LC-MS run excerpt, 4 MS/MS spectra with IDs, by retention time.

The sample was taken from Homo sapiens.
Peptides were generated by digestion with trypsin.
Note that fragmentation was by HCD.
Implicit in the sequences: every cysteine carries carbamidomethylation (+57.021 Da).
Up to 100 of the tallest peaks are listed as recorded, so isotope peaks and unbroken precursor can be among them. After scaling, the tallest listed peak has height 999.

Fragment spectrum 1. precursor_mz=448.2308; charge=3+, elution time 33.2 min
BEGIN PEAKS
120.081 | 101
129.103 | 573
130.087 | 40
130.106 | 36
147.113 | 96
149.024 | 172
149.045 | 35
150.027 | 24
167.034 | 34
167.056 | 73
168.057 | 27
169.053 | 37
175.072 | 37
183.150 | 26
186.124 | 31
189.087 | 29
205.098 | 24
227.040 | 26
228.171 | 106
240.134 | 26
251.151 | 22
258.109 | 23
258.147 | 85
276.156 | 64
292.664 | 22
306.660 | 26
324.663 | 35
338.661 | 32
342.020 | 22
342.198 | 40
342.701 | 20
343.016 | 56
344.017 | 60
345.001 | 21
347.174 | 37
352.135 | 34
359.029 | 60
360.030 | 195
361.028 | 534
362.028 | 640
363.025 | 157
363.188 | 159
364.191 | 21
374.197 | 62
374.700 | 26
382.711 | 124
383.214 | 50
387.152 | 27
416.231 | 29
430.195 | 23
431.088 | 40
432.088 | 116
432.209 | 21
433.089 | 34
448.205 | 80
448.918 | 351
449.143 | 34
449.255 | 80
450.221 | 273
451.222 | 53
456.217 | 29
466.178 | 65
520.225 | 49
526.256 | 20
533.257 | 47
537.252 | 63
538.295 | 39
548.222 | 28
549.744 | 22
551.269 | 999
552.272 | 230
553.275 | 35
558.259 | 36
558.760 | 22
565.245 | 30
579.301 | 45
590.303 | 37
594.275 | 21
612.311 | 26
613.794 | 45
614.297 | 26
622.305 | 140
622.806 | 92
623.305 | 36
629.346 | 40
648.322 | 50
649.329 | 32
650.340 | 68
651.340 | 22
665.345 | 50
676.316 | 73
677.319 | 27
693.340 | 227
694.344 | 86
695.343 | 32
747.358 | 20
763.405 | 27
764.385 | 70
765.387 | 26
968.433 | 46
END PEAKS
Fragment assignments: 147.11 (y1), 276.16 (y2), 363.19 (y3), 450.22 (y4), 551.27 (y5), 650.34 (y6), 764.39 (y7), 456.22 (y8++), 968.43 (y9), 558.26 (y10++), 622.31 (y11++), 228.17 (b2), 579.30 (b5), 693.34 (b6), 347.17 (b6++), 129.10 (y1-H2O), 130.09 (y1-NH3), 258.15 (y2-H2O), 432.21 (y4-H2O), 533.26 (y5-H2O), 747.36 (y7-NH3), 526.26 (y10-CH4SO++), 549.74 (y10-NH3++), 590.30 (y11-CH4SO++), 613.79 (y11-NH3++), 629.35 (b6-CH4SO), 676.32 (b6-NH3), 338.66 (b6-NH3++), 665.35 (a6), 352.14 (internal FGM[Oxidation]), 466.18 (internal FGM[Oxidation]N), 120.08 (immonium F), 130.11 (y1-H2O isotope), 364.19 (y3 isotope), 451.22 (y4 isotope), 552.27 (y5 isotope), 553.28 (y5 2nd isotope), 558.76 (y10++ isotope), 614.30 (y11-NH3++ isotope), 622.81 (y11++ isotope), 623.31 (y11++ 2nd isotope), 651.34 (y6 isotope), 677.32 (b6-NH3 isotope), 694.34 (b6 isotope), 695.34 (b6 2nd isotope), 765.39 (y7 isotope)
Candidates, best first:
1) VKFGM[Oxidation]NVTSSEK: confident
Explained intensity: 53%; Bond coverage: 11 of 11

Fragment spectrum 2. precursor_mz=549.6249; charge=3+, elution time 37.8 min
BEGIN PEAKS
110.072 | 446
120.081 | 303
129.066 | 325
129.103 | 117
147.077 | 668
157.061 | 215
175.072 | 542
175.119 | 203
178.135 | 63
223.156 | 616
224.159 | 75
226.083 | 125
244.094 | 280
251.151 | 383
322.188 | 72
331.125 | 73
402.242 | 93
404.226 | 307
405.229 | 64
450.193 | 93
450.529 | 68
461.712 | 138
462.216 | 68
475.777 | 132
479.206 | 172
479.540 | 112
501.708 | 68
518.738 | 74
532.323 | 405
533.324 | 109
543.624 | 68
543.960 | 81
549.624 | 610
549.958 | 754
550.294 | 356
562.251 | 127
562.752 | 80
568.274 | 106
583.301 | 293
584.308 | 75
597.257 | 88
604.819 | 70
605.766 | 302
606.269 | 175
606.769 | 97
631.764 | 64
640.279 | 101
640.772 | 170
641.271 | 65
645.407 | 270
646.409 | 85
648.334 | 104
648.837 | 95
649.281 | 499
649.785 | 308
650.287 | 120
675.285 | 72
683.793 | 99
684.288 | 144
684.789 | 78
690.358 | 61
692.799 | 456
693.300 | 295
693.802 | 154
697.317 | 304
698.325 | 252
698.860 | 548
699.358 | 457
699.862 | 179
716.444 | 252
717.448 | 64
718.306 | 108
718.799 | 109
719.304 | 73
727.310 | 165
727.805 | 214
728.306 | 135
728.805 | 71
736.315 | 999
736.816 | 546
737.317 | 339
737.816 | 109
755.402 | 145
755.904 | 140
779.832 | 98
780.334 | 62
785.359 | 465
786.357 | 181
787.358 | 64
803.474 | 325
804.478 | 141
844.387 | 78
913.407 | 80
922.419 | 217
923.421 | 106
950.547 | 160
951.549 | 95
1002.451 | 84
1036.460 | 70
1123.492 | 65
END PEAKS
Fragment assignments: 175.12 (y1), 404.23 (y3), 532.32 (y4), 645.41 (y5), 716.44 (y6), 803.47 (y7), 402.24 (y7++), 950.55 (y8), 475.78 (y8++), 604.82 (y10++), 648.33 (y11++), 698.86 (y12++), 755.40 (y13++), 251.15 (b2), 568.27 (b5), 697.32 (b6), 844.39 (b7), 1002.45 (b9), 913.41 (b8-H2O), 223.16 (a2), 543.62 (p-H2O+++), 549.62 (p+++), 110.07 (immonium H), 120.08 (immonium F), 224.16 (a2 isotope), 405.23 (y3 isotope), 533.32 (y4 isotope), 543.96 (p-H2O+++ isotope), 549.96 (p+++ isotope), 550.29 (p+++ 2nd isotope), 646.41 (y5 isotope), 648.84 (y11++ isotope), 699.36 (y12++ isotope), 699.86 (y12++ 2nd isotope), 717.45 (y6 isotope), 755.90 (y13++ isotope), 804.48 (y7 isotope), 951.55 (y8 isotope)
Candidates, best first:
1) HITSEEFSALKTQR: confident
Explained intensity: 43%; Bond coverage: 12 of 13
Further peaks fit a co-eluting peptide: SSSSSSSNHSDNFFR [z=3] - 175.07 (b2), 322.19 (y2), 583.30 (y4), 698.33 (y5), 785.36 (y6), 922.42 (y7), 1036.46 (y8), 1123.49 (y9)

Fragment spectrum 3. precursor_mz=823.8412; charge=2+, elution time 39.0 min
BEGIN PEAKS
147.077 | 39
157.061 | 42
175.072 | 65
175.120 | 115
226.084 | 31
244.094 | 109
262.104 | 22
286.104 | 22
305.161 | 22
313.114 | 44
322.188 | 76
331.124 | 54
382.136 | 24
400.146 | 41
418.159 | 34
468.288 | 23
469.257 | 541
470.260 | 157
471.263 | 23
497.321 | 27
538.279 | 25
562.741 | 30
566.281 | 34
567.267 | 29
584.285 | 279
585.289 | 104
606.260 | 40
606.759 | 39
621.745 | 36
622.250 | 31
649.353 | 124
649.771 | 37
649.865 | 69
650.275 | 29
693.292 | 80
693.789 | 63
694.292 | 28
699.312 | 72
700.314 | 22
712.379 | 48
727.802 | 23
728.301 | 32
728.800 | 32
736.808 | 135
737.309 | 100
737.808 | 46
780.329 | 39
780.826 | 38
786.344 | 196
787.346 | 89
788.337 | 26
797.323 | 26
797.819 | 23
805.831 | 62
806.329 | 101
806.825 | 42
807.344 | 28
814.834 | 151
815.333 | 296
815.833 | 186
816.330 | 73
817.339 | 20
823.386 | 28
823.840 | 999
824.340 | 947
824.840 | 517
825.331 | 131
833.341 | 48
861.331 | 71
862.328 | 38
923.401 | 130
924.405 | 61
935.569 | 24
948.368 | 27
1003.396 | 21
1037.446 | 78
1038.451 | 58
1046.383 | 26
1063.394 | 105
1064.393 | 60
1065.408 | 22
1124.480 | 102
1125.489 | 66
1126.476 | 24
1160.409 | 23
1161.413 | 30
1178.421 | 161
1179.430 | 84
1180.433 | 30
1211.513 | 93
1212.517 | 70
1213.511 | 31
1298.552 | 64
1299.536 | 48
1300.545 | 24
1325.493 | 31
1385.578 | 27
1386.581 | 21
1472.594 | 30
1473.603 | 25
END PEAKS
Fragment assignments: 175.12 (y1), 322.19 (y2), 469.26 (y3), 584.29 (y4), 699.31 (y5), 786.34 (y6), 923.40 (y7), 1037.45 (y8), 1124.48 (y9), 562.74 (y9++), 1211.51 (y10), 606.26 (y10++), 1298.55 (y11), 649.77 (y11++), 1385.58 (y12), 693.29 (y12++), 736.81 (y13++), 780.33 (y14++), 175.07 (b2), 262.10 (b3), 861.33 (b9), 948.37 (b10), 1063.39 (b11), 1178.42 (b12), 1325.49 (b13), 305.16 (y2-NH3), 727.80 (y13-H2O++), 728.30 (y13-NH3++), 157.06 (b2-H2O), 244.09 (b3-H2O), 331.12 (b4-H2O), 418.16 (b5-H2O), 1160.41 (b12-H2O), 147.08 (a2), 833.34 (a9), 814.83 (p-H2O++), 815.33 (p-NH3++), 823.84 (p++), 470.26 (y3 isotope), 471.26 (y3 2nd isotope), 585.29 (y4 isotope), 606.76 (y10++ isotope), 650.28 (y11++ isotope), 693.79 (y12++ isotope), 694.29 (y12++ 2nd isotope), 700.31 (y5 isotope), 728.80 (y13-NH3++ isotope), 737.31 (y13++ isotope), 737.81 (y13++ 2nd isotope), 780.83 (y14++ isotope), 787.35 (y6 isotope), 815.83 (p-NH3++ isotope), 816.33 (p-NH3++ 2nd isotope), 824.34 (p++ isotope), 824.84 (p++ 2nd isotope), 862.33 (b9 isotope), 924.41 (y7 isotope), 1038.45 (y8 isotope), 1064.39 (b11 isotope), 1125.49 (y9 isotope), 1161.41 (b12-H2O isotope), 1179.43 (b12 isotope), 1180.43 (b12 2nd isotope), 1212.52 (y10 isotope), 1213.51 (y10 2nd isotope), 1386.58 (y12 isotope)
Candidates, best first:
1) SSSSSSSNHSDN[Deamidated]FFR: confident
Explained intensity: 85%; Bond coverage: 14 of 14

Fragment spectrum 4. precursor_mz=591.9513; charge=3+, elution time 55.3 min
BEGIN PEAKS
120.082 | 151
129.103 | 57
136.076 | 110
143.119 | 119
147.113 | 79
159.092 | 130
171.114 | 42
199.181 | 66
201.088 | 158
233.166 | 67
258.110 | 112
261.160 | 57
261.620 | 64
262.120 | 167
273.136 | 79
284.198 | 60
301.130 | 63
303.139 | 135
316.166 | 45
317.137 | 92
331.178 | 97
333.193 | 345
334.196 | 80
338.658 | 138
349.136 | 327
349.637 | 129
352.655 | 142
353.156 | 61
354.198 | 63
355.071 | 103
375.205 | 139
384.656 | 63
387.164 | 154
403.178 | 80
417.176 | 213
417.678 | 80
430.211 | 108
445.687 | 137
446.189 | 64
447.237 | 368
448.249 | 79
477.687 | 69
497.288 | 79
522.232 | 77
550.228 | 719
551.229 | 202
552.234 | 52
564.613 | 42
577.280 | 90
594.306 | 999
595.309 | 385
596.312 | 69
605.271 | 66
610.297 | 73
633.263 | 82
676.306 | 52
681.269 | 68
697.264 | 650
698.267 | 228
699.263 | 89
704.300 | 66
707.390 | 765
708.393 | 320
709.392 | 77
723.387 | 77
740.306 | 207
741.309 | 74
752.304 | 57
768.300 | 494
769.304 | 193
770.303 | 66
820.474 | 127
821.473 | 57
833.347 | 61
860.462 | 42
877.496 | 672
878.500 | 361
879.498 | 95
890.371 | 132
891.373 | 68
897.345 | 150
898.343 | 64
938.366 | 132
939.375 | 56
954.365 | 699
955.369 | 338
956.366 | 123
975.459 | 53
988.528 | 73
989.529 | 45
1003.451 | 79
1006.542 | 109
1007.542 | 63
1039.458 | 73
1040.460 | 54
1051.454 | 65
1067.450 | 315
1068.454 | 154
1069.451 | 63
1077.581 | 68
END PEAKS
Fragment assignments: 147.11 (y1), 333.19 (y2), 447.24 (y3), 594.31 (y4), 707.39 (y5), 354.20 (y5++), 820.47 (y6), 877.50 (y7), 1006.54 (y8), 1077.58 (y9), 387.16 (b3), 550.23 (b4), 697.26 (b5), 349.14 (b5++), 768.30 (b6), 384.66 (b6++), 897.35 (b7), 954.37 (b8), 477.69 (b8++), 1067.45 (b9), 129.10 (y1-H2O), 316.17 (y2-NH3), 430.21 (y3-NH3), 577.28 (y4-NH3), 988.53 (y8-H2O), 633.26 (b5-CH4SO), 704.30 (b6-CH4SO), 833.35 (b7-CH4SO), 890.37 (b8-CH4SO), 1003.45 (b9-CH4SO), 522.23 (a4), 740.31 (a6), 1039.46 (a9), 143.12 (internal GL-CO), 171.11 (internal GL), 201.09 (internal AE), 233.17 (internal IF-CO), 258.11 (internal AEG), 261.16 (internal IF), 262.12 (internal FN), 273.14 (internal NW-CO), 284.20 (internal GLI), 301.13 (internal NW), 375.21 (internal IFN), 120.08 (immonium F), 136.08 (immonium Y), 159.09 (immonium W), 334.20 (y2 isotope), 349.64 (b5++ isotope), 551.23 (b4 isotope), 552.23 (b4 2nd isotope), 595.31 (y4 isotope), 596.31 (y4 2nd isotope), 698.27 (b5 isotope), 708.39 (y5 isotope), 709.39 (y5 2nd isotope), 741.31 (a6 isotope), 769.30 (b6 isotope), 770.30 (b6 2nd isotope), 821.47 (y6 isotope), 878.50 (y7 isotope), 879.50 (y7 2nd isotope), 891.37 (b8-CH4SO isotope), 898.34 (b7 isotope), 955.37 (b8 isotope), 956.37 (b8 2nd isotope), 989.53 (y8-H2O isotope), 1007.54 (y8 isotope), 1040.46 (a9 isotope), 1068.45 (b9 isotope), 1069.45 (b9 2nd isotope)
Candidates, best first:
1) DRDYM[Oxidation]AEGLIFNWK: confident
Explained intensity: 84%; Bond coverage: 11 of 13